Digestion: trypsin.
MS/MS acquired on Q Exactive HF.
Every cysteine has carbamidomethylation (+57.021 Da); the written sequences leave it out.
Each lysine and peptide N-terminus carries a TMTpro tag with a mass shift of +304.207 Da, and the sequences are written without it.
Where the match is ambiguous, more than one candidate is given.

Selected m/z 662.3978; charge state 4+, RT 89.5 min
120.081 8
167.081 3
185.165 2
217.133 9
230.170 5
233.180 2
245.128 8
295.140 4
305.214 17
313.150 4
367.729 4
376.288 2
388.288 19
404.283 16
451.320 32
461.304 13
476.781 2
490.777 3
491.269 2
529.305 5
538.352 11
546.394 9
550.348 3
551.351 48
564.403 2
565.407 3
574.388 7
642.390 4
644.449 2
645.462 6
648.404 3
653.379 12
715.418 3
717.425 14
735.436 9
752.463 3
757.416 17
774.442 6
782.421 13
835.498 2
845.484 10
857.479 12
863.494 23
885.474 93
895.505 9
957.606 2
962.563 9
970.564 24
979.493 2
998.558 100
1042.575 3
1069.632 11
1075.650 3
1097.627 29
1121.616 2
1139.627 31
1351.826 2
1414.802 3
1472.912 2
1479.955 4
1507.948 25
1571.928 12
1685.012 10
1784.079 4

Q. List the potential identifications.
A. VFPSQVLKPFLEDSK, 99%

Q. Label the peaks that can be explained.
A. b2 (551.351) | y1 (451.320) | y7 (1139.627) | b8 (1507.948) | b5 (863.494) | intact tag (305.214) | b1 (404.283) | b4-H2O (717.425) | y4 (782.421) | y8 (1571.928) | y3 (653.379) | y2 (538.352) | b5-H2O (845.484) | y9 (1685.012) | b4 (735.436) | b6 (962.563) | y5 (895.505) | int. LK (546.394) | int. FP-CO (217.133) | int. FP (245.128) | immonium F (120.081) | int. VLK (645.462) | int. PSQ-H2O (295.140) | a8 (1479.955) | int. PSQ (313.150) | y10 (1784.079) | y6 (1042.575) | b3 (648.404) | b7 (1075.650) | y7-H2O (1121.616) | a5 (835.498) | int. PSQVLK (957.606) | a1 (376.288)

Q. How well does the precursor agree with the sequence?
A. Taking 662.3976 as the calculated m/z, the error equals +0.3 ppm.

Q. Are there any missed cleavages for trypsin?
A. Zero.